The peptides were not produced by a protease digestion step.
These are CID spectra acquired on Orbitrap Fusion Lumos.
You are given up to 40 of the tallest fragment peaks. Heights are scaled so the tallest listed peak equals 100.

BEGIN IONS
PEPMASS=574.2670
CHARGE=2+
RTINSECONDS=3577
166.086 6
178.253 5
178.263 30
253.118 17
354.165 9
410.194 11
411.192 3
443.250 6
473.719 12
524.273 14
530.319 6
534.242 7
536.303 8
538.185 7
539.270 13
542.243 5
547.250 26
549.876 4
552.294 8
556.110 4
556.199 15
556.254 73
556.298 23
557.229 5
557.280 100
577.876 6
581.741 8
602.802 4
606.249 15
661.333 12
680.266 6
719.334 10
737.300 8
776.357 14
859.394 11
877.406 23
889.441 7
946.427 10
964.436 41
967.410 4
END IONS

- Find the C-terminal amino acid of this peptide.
  The residue is phenylalanine (F).

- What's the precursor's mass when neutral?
  With 1.00728 as the proton mass, (m/z − 1.00728) × 2 = 1146.519 Da.

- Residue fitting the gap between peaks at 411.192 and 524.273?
  The spacing comes out at 113.081. That corresponds to leucine or isoleucine (L/I), residue mass 113.084.

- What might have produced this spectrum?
  EEDLHLGTSF
How sure: 99%

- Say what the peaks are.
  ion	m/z
b(9)-H2O	964.44
b(8)-H2O	877.41
y(2)	253.12
b(5)-H2O	606.25
y(5)	524.27
b(7)-H2O	776.36
y(6)	661.33
b(6)-H2O	719.33
y(3)	354.17
y(8)	889.44
y(1)	166.09
y(4)	411.19

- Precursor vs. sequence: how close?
  Error in ppm: +0.1 (calculated m/z 574.2669).

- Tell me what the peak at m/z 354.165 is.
  m/z 354.165, ion y(3), the last 3 residues (TSF), charge 1+.